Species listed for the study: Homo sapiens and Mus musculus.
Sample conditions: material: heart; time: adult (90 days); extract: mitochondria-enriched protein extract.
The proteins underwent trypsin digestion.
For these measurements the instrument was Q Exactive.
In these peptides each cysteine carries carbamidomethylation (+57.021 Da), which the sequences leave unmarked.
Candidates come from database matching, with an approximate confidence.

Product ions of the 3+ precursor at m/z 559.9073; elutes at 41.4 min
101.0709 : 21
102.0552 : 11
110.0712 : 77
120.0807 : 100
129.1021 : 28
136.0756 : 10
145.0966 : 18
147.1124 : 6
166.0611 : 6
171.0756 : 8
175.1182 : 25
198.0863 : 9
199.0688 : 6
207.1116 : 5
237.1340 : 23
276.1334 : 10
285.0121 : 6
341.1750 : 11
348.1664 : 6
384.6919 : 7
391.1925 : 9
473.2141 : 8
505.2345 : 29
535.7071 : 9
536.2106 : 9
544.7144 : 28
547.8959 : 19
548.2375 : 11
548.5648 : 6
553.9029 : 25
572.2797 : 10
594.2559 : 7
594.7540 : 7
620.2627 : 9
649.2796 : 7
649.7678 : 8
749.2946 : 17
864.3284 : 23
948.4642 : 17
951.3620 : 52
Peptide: QSFQVHSDEDNSER (0.99)
Modified residues: none | Precursor mass error: -1.5 ppm | Matched intensity: 71% | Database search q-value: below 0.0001 | Order not fixed by the main ion series: Q1-V5, D8-E9, S12-E13
Peak identities:
120.0807,imm. F
110.0712,imm. H
951.3620,y8
505.2345,y4
544.7144,y9^2
175.1182,y1
553.9029,precursor-H2O^3
237.1340,int. VH
864.3284,y7
101.0709,a1
102.0552,imm. E
572.2797,b5-H2O
276.1334,int. FQ
536.2106,y9-H2O^2+i
198.0863,b2-H2O
391.1925,y3
620.2627,y5
535.7071,y9-H2O^2
473.2141,b4-H2O
649.7678,y11-NH3^2
199.0688,b2-NH3